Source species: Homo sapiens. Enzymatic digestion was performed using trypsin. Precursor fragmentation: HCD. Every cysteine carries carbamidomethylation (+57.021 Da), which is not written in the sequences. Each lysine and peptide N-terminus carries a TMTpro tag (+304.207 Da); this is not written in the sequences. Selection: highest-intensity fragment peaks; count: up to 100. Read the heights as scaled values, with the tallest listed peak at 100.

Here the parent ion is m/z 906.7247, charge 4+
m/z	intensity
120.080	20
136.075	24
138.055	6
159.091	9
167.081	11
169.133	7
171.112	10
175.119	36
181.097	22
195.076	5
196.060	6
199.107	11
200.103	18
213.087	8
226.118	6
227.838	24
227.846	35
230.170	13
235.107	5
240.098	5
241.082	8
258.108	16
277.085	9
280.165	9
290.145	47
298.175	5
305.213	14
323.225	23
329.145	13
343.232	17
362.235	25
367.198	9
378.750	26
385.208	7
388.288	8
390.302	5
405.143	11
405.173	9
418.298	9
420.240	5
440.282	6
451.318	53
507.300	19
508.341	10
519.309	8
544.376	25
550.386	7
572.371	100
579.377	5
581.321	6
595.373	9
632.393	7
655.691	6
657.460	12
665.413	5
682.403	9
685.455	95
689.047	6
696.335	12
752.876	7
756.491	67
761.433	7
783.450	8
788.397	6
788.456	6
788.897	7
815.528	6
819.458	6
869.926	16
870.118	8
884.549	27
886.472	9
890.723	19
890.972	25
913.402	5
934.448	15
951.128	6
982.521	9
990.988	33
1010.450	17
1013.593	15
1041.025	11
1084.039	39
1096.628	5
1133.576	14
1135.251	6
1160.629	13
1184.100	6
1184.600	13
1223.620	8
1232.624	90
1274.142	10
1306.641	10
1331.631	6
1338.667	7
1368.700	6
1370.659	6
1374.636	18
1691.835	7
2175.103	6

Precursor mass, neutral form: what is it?
Result 3622.870 Da; calc: (m/z − 1.00728) × 4.

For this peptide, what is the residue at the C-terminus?
R (arginine).

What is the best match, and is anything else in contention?
GPLLAQEM[Oxidation]PTVSVLEYALPQRPPQGPEDDR (99%)

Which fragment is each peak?
136.075: imm. Y, 171.112: internal PT-CO, 175.119: y1, 181.097: internal PT-H2O, 199.107: internal PT, 200.103: internal AQ, 226.118: internal PQ, 235.107: internal YA, 240.098: internal QE-H2O, 258.108: internal QE, 277.085: internal EM[Oxidation], 280.165: internal PTV-H2O, 290.145: y2, 298.175: internal PTV, 305.213: tag ion, 329.145: internal AQE, 362.235: b1, 385.208: internal PTVS, 405.143: internal QEM[Oxidation], 405.173: y3, 544.376: a3, 572.371: b3, 657.460: a4, 685.455: b4, 696.335: y12++, 752.876: y13++, 756.491: b5, 788.397: y14++, 788.897: y14++ iso1, 869.926: y15++, 884.549: b6, 890.723: parent-CH4SO++++, 890.972: parent-CH4SO++++ iso1, 913.402: y8, 934.448: y16++, 990.988: y17++, 1010.450: y9, 1013.593: b7, 1084.039: y19++, 1096.628: b8-CH4SO, 1133.576: y20++, 1160.629: b8, 1184.100: y21++, 1184.600: y21++ iso1, 1223.620: y22-H2O++, 1232.624: y22++, 1338.667: y24-CH4SO++, 1370.659: y24++, 1374.636: y12-NH3

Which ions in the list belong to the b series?
b1, b3, b4, b5, b6, b7 and b8.

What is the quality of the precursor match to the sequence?
Calc. m/z 906.7229, error +2.0 ppm.

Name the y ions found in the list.
y1, y2, y3, y8, y9, y12, y13, y14, y15, y16, y17, y19, y20, y21, y22 and y24.